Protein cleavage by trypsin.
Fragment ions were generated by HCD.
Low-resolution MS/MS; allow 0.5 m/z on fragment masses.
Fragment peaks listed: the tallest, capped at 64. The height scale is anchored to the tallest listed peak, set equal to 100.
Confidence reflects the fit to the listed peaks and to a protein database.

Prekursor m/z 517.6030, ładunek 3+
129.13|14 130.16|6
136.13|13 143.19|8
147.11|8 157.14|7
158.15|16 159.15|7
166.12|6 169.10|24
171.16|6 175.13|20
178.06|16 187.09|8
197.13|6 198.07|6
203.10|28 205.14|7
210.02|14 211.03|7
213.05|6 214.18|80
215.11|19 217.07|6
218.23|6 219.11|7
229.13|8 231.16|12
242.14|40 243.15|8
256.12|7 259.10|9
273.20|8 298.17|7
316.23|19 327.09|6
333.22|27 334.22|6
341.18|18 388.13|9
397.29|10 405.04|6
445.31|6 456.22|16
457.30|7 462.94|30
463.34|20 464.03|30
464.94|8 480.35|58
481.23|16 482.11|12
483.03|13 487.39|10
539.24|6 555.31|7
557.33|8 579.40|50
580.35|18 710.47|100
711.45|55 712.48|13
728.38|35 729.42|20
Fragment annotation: b1 129.13, y1-H2O 157.14, y1-NH3 158.15, y1 175.13, a2 214.18, b2 242.14, y3-NH3 316.23, y3 333.22, b3 341.18, b4 456.22, y4 480.35, y4 isotope 481.23, b5 557.33, y5 579.40, y5 isotope 580.35, y6 710.47, y6 isotope 711.45, b7 728.38, b7 isotope 729.42
Putative peptide: [Carbamidomethyl]-AIVDTNGIMVFGTR
Confidence: leaning
Lower-ranked matches: none found
Neutral mass: 1549.787 Da